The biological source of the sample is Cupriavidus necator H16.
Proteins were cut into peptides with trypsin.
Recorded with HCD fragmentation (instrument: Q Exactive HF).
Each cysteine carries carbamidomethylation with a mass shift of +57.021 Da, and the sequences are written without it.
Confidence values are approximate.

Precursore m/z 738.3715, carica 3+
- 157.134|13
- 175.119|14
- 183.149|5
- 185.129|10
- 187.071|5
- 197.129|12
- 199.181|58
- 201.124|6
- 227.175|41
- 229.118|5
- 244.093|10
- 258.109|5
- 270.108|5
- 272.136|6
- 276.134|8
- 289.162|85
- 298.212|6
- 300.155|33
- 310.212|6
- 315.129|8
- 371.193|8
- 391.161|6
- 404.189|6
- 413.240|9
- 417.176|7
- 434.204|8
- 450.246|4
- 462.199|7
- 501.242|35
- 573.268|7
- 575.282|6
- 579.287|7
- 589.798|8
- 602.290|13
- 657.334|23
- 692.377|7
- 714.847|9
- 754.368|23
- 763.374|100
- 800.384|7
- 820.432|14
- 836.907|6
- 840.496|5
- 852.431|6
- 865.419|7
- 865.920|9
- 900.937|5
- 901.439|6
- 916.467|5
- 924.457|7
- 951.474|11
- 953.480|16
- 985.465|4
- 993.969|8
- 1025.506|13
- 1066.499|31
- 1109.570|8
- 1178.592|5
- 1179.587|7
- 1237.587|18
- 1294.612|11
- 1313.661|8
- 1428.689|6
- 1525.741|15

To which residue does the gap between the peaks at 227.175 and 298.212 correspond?
The residue mass of alanine (A) is 71.037, which matches the gap of 71.037.

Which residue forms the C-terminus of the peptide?
Arginine [R].

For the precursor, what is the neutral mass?
Applying (m/z − 1.00728) × 3 yields 2212.093 Da.

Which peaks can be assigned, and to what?
y1 175.12
y2 289.16
y3 404.19
y4 501.24
y5 602.29
y7 852.43
y8 953.48
y10 1109.57
y12 1313.66
y12++ 657.33
y13 1428.69
y13++ 714.85
y14 1525.74
y14++ 763.37
y15++ 836.91
y16++ 865.42
y17++ 900.94
y19++ 993.97
b2 227.18
b3 298.21
b4 413.24
y2-NH3 272.14
y14-H2O++ 754.37
y19-NH3++ 985.47
a2 199.18
internal LA-CO 157.13
internal LA 185.13
internal AD 187.07
internal VT 201.12
internal DAG 244.09
internal ADA 258.11
internal PN[Deamidated]G 270.11
internal AGF 276.13
internal LAD 300.16
internal ADAG 315.13
internal LADA 371.19
internal DAGF 391.16
internal GFPN[Deamidated] 417.18
internal PN[Deamidated]GFGV 573.27
y16++ 13C 865.92
y17++ 13C 901.44

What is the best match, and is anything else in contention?
LLADAGFPN[Deamidated]GFGVTLHTPN[Deamidated]NR (very strong)

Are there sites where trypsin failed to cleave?
No missed cleavages.

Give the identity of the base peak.
The m/z 763.374 peak is y14++, meaning the last 14 residues (PNGFGVTLHTPNNR), charge 2+.